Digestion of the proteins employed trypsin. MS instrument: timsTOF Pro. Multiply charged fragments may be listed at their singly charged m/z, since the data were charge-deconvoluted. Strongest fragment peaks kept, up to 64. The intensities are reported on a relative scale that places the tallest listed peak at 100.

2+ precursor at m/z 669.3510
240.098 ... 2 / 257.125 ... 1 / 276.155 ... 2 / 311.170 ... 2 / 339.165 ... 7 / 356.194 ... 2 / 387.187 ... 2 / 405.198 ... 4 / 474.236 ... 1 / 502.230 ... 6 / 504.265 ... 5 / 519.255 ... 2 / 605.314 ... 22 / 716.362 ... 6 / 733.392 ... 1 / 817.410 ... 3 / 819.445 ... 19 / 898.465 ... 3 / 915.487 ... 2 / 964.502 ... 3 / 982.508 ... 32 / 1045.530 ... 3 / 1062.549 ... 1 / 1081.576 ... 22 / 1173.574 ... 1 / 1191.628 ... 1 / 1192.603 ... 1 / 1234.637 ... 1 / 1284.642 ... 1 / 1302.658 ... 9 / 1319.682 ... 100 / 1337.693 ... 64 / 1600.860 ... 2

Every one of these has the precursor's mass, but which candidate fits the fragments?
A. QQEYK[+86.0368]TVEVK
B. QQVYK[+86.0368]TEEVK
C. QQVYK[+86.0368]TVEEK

The answer is C.

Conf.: 0.90
Fragment assignments:
- 240.098: b2-NH3
- 257.125: b2
- 276.155: y2
- 339.165: b3-NH3
- 356.194: b3
- 387.187: y3-H2O
- 405.198: y3
- 502.230: b4-NH3
- 504.265: y4
- 519.255: b4
- 605.314: y5
- 716.362: b5-NH3
- 733.392: b5
- 817.410: b6-NH3
- 819.445: y6
- 915.487: b7-H2O
- 964.502: y7-H2O
- 982.508: y7
- 1045.530: b8-NH3
- 1062.549: b8
- 1081.576: y8
- 1173.574: b9-H2O
- 1191.628: y9-H2O
- 1192.603: y9-NH3
- 1337.693: precursor